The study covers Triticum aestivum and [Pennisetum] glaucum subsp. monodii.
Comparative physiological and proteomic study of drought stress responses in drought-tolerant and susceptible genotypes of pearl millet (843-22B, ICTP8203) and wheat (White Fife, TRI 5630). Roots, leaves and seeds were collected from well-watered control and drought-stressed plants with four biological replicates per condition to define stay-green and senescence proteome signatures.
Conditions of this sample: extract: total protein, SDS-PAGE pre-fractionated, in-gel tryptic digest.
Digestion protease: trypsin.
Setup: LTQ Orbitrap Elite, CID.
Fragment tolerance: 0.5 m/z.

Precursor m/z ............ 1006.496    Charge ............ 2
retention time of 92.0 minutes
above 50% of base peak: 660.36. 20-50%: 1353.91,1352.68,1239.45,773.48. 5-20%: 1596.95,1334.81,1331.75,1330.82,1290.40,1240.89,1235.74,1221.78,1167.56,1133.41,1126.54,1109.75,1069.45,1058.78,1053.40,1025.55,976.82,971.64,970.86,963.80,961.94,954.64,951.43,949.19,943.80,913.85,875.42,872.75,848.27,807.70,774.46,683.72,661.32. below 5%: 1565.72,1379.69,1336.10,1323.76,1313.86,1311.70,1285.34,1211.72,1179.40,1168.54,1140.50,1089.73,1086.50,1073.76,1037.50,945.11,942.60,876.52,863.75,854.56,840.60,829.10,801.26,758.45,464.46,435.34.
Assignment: IWM[Oxidation]FSGDTDAVIPVTSTR
Match confidence: probable, 90%
Modified residues: oxidation on M3 | Molecular formula: C89H138N22O29S | Calculated mass: 2010.9721 Da | Observed mass: 2010.977 Da | Order not shown by the fragments: I1-M3, F4-S5, G6-T8, P13-V14, T15-R18
Peak annotations: 464.46: y4+, 660.36: y6+, 661.32: y6+ isotope, 773.48: y7+, 774.46: y7+ isotope, 854.56: y8-H2O+, 872.75: y8+, 954.64: b8+, 1058.78: y10+, 1069.45: b9+, 1140.50: b10+, 1239.45: b11+, 1313.86: y13-H2O+, 1331.75: y13+, 1334.81: b12-H2O+, 1352.68: b12+, 1565.72: y15+